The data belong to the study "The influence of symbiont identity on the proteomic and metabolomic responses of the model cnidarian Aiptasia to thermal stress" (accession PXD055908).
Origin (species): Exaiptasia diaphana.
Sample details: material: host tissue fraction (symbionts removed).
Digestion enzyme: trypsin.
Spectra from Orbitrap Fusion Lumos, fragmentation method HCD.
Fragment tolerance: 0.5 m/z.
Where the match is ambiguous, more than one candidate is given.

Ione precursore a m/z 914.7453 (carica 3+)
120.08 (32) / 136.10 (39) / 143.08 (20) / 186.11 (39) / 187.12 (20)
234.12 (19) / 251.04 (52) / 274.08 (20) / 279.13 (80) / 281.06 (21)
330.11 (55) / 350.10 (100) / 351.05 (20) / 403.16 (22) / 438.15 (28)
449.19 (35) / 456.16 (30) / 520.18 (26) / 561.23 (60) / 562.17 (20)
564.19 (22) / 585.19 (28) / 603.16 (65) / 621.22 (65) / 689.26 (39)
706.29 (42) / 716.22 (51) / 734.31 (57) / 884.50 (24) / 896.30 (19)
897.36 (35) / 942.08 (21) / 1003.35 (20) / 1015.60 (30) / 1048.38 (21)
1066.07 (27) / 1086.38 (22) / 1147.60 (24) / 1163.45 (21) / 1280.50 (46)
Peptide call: DYAVYTFDSSSGDTFSFYKPTESK
Probability correct: 90%
Modified residues: none
Formula: C125H172N26O44
Calculated monoisotopic mass: 2741.2021 Da
Mass error: +4.4 ppm
Explained intensity: 47%
Backbone bonds with an ion: 11 of 23
Protein: Uncharacterized protein (A0A913X7I8)
Peaks accounted for: 234.12 y2 | 561.23 y5 | 281.06 y5^2 | 689.26 y6 | 1086.38 y9 | 884.50 y16^2 | 942.08 y17^2 | 1015.60 y18^2 | 1066.07 y19^2 | 1147.60 y20^2 | 279.13 b2 | 350.10 b3 | 449.19 b4 | 251.04 a2 | 120.08 Imm-F | 136.10 Imm-Y | 351.05 b3+i | 562.17 y5+i